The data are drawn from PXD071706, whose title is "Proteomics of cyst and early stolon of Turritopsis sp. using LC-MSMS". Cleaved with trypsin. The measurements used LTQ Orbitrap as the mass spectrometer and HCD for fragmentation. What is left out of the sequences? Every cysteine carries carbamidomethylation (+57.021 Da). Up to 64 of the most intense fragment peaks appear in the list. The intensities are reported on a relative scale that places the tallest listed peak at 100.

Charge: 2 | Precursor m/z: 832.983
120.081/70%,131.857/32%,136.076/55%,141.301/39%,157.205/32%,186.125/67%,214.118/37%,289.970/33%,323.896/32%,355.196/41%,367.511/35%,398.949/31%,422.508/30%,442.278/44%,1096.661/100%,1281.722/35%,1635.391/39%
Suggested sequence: NVLGANPLVMTLPIGR (confidence 80%); or anything else (confidence 20%)
Neutral mass: 1663.951 Da
Ion assignments:
| m/z | ion |
|---|---|
| 442.278 | y4 |
| 1096.661 | y10 |
| 1281.722 | y12 |
| 214.118 | b2 |
| 186.125 | a2 |